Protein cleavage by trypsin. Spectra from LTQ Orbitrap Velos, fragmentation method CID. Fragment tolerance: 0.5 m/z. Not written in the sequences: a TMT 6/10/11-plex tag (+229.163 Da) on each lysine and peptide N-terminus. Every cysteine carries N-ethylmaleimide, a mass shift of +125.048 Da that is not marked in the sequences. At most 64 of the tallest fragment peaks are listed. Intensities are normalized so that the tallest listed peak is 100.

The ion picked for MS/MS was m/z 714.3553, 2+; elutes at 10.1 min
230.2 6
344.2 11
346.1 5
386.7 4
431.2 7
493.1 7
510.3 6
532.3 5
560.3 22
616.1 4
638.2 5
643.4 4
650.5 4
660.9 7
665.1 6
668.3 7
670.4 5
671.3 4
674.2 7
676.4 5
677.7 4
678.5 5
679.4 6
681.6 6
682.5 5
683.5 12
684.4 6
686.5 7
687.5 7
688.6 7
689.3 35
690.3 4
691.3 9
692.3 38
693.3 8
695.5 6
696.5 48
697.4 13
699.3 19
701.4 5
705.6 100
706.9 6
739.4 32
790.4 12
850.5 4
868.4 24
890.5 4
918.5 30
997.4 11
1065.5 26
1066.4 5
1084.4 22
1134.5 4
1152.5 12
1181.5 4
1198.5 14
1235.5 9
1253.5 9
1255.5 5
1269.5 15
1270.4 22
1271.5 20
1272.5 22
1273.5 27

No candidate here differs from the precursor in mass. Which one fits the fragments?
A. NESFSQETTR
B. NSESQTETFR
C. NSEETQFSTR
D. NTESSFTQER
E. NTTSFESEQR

C fits best. For the b and y ions, the match counts are 7 for A, 7 for B, 15 for C, 4 for D and 3 for E.

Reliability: secure
Peak annotations:
mz,ion
344.2,b1
346.1,y3-NH3
431.2,b2
510.3,y4
532.3,a3
560.3,b3
638.2,y5
689.3,b4
690.3,b4 13C
705.6,p-H2O 2+
739.4,y6
790.4,b5
850.5,y7-H2O
868.4,y7
918.5,b6
997.4,y8
1065.5,b7
1084.4,y9
1134.5,b8-H2O
1152.5,b8
1235.5,b9-H2O
1253.5,b9